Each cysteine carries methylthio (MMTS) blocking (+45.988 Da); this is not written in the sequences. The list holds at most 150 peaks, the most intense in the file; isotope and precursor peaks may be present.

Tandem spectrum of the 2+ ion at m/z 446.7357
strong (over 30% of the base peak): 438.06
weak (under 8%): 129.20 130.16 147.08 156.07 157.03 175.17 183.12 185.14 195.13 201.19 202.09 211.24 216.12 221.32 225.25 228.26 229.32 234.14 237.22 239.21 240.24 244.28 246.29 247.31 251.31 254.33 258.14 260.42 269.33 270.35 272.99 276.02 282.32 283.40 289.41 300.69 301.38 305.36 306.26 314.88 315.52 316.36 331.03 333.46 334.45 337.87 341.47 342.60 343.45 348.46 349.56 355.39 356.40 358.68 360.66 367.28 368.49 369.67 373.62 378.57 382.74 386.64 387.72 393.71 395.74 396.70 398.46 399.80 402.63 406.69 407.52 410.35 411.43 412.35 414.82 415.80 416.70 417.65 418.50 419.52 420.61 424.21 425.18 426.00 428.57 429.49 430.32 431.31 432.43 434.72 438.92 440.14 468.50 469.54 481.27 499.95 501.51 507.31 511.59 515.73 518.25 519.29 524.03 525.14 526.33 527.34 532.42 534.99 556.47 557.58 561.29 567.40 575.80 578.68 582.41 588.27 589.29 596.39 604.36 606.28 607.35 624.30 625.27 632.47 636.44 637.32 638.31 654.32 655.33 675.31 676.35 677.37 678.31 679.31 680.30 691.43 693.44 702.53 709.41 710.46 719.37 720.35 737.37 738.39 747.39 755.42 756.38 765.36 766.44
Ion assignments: y1 +H 156.07, b7-H2O 719.37, parent-H2O 2+ 438.06, b7-H2O isotope 720.35
Best hit: HTQSAVLH (confident, 99%)
Precursor mass error: +0.7 ppm
Explained intensity: 63%
Bond coverage: 1 of 7
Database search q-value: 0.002
Precursor neutral mass: 891.457 Da
Termini: one end was not made by the enzyme
Order not shown by the fragments: H1-L7

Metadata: The biological material was derived from Bemisia tabaci. Conditions of this sample: material: whole adult insects; medium: cotton seedlings. The digesting enzyme was trypsin. Instrument for these spectra: LTQ Orbitrap Velos. The fragment scans are low resolution (about ±0.5 m/z).